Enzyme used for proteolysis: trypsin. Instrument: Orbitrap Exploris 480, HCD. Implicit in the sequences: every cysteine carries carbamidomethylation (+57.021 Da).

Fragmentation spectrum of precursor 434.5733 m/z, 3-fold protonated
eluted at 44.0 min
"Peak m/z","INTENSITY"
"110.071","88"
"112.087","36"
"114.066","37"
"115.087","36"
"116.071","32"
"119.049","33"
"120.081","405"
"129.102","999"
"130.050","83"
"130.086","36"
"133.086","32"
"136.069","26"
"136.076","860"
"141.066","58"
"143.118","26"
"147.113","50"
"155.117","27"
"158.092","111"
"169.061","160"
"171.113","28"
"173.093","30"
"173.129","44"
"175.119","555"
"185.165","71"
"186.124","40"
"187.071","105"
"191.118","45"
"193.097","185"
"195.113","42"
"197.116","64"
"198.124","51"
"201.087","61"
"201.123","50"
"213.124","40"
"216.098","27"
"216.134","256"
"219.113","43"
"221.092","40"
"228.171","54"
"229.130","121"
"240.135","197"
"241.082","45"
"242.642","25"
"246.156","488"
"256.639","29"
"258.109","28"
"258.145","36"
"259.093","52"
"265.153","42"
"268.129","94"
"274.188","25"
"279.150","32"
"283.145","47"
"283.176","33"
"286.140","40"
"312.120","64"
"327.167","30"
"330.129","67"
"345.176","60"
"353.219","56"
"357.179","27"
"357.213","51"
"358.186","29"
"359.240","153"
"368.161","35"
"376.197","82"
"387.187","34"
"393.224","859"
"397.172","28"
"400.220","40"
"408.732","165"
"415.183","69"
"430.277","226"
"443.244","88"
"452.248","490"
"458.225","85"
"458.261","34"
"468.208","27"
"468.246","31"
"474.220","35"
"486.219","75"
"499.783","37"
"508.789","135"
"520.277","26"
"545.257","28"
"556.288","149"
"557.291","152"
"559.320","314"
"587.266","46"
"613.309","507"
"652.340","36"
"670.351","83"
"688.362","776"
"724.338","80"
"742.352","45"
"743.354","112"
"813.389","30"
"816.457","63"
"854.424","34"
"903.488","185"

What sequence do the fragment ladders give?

The precursor at m/z 434.5733, charge 3+, has a neutral mass of 1300.698 Da.

y-ion series, C-terminus onward, starting at 19.018 (water plus a proton):
y1 175.119: +156.101 = R
y2 246.156: +71.037 = A
y3 359.240: +113.084 = L/I
y4 430.277: +71.037 = A
y5 559.320: +129.043 = E
y6 688.362: +129.042 = E
y7 816.457: +128.095 = K
y8 903.488: +87.031 = S
The whole peptide (MH+) lies 398.22 above the last y ion, matching a stretch that the mass alone does not identify

b series, read from the N-terminus, beginning at a proton (1.007):
b 187.071: +186.064 = a gap that may be W, or A + D, or E + G (this step gives no order)
b 286.140: +99.069 = V

Across the two ladders, b 286.140 to the complement of y 903.488: 113.08 = L/I

Together the steps give [186.064]VLSKEEALAR, with each open stretch written as its mass. Each L may be isoleucine.

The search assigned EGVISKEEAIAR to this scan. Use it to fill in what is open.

The gap of 186.064 is EG, calculated 186.064.
Whole peptide: calculated 1300.699 Da, measured 1300.698.

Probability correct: 99%
Fragment assignments: y1 = 175.119, y2 = 246.156, y3 = 359.240, y4 = 430.277, y5 = 559.320, y6 = 688.362, y7 = 816.457, y7++ = 408.732, y8 = 903.488, y8++ = 452.248, y9++ = 508.789, b2 = 187.071, b3 = 286.140, y1-NH3 = 158.092, y2-NH3 = 229.130, y6-H2O = 670.351, y7-NH3++ = 400.220, y8-H2O++ = 443.244, y9-H2O++ = 499.783, b2-H2O = 169.061, b3-H2O = 268.129, b5-H2O = 468.246, b8-H2O = 854.424, a3 = 258.145, internal EEA-H2O = 312.120, internal SKE-H2O = 327.167, internal EEA = 330.129, internal SKE = 345.176, internal GVIS = 357.213, internal KEE = 387.187, internal KEEA = 458.225, internal ISKE = 458.261, internal SKEE = 474.220, Imm-R-NH3 = 112.087